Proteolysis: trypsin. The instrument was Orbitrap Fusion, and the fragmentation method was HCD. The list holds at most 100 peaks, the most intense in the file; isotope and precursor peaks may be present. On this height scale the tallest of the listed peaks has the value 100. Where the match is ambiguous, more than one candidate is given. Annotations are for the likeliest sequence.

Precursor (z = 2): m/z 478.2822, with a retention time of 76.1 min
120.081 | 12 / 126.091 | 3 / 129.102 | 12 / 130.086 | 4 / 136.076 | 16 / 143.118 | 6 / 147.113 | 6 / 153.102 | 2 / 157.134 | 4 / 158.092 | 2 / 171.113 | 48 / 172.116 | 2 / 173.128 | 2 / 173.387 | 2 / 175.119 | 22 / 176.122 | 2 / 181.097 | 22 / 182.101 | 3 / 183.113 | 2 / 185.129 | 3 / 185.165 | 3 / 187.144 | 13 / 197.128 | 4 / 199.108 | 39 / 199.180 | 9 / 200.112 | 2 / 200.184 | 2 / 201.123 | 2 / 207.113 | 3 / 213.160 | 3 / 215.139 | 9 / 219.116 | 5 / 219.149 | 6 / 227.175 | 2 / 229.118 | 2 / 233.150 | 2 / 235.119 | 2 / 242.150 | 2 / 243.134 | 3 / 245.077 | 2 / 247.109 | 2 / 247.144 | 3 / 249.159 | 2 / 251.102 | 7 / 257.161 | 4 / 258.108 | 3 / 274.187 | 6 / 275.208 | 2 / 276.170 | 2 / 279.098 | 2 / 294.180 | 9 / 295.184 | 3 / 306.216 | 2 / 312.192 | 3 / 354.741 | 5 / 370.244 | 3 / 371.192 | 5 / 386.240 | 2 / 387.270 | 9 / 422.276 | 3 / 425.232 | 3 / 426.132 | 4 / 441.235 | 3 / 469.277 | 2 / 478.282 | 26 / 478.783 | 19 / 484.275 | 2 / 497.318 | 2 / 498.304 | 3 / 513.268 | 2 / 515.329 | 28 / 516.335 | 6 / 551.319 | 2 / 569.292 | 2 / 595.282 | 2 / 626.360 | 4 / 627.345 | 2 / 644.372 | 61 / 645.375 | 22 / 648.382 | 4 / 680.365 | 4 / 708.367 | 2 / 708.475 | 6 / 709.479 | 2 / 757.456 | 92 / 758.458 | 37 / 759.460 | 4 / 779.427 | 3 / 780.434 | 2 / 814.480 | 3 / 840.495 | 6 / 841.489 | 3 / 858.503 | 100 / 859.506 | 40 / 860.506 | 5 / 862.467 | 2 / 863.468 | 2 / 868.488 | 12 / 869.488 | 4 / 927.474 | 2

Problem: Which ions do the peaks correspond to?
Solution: 175.119 y1 +R | 274.187 y2 +V | 387.270 y3 +L | 515.329 y4 +Q | 644.372 y5 +E | 757.456 y6 +I | 858.503 y7 +T | 199.108 b2 +PT | 312.192 b3 +I | 441.235 b4 +E | 569.292 b5 +Q | 158.092 y1-NH3 | 257.161 y2-NH3 | 370.244 y3-NH3 | 497.318 y4-H2O | 498.304 y4-NH3 | 626.360 y5-H2O | 627.345 y5-NH3 | 840.495 y7-H2O | 181.097 b2-H2O | 294.180 b3-H2O | 171.113 a2 | 469.277 prec-H2O++ | 478.282 prec++ | 185.165 int(LV-CO) | 187.144 int(TI-CO) | 197.128 int(TI-H2O) | 213.160 int(LV) | 215.139 int(TI) | 242.150 int(QL) | 243.134 int(IE) | 258.108 int(EQ) | 371.192 int(IEQ) | 484.275 int(IEQL) | 172.116 a2 M+1 | 176.122 y1 M+1 | 182.101 b2-H2O M+1 | 200.112 b2 M+1 | 295.184 b3-H2O M+1 | 478.783 prec++ M+1 | 516.335 y4 M+1 | 645.375 y5 M+1 | 758.458 y6 M+1 | 759.460 y6 M+2 | 859.506 y7 M+1 | 860.506 y7 M+2

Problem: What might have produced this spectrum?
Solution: PTIEQLVR, confident

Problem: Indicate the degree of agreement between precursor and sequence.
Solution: Calculation gives m/z 478.2822, hence an error of 0.0 ppm.